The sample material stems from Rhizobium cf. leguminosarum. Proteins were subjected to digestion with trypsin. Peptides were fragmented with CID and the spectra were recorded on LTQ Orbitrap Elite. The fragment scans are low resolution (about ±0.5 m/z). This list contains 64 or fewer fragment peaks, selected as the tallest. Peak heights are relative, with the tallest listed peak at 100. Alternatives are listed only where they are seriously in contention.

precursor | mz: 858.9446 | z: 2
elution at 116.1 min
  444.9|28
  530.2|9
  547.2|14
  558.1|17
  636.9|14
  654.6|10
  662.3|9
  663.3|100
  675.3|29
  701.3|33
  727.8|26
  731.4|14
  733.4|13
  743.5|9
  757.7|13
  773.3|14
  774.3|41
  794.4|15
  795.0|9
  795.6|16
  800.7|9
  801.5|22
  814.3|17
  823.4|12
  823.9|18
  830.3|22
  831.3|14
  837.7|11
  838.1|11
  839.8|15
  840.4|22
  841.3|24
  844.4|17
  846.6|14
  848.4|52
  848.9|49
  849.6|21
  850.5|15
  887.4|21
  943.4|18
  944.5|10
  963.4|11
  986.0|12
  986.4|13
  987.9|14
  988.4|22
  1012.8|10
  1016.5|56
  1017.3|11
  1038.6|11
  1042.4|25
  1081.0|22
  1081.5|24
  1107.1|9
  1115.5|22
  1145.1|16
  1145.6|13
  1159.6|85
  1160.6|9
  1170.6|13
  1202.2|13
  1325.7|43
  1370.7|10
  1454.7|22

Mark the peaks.
y(5)+ (547.2), y(6)+ (675.3), y(7)+ (774.3), y(8)+ (887.4), y(9)+ (1016.5), y(10)+ (1115.5), y(12)+ (1325.7), y(12)++ (663.3), y(13)+ (1454.7), y(13)++ (727.8), y(14)++ (801.5), b(6)+ (701.3), b(7)+ (830.3), b(8)+ (943.4), b(9)+ (1042.4), b(10)+ (1170.6), y(5)-NH3+ (530.2), b(7)+ M+1 (831.3), b(8)+ M+1 (944.5), y(9)+ M+1 (1017.3)

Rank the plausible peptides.
DFEPLVEIVQDTVGR
Match confidence: high, 99%

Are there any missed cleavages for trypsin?
No, none.

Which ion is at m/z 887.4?
m/z 887.4 is y(8)+: the last 8 residues (IVQDTVGR), charge 1+.

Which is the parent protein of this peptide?
Aminomethyltransferase (A4A59_08670, A0A154IR68, Rhizobium leguminosarum), residues 265 to 279; the same sequence is also encoded elsewhere (other genes: 20).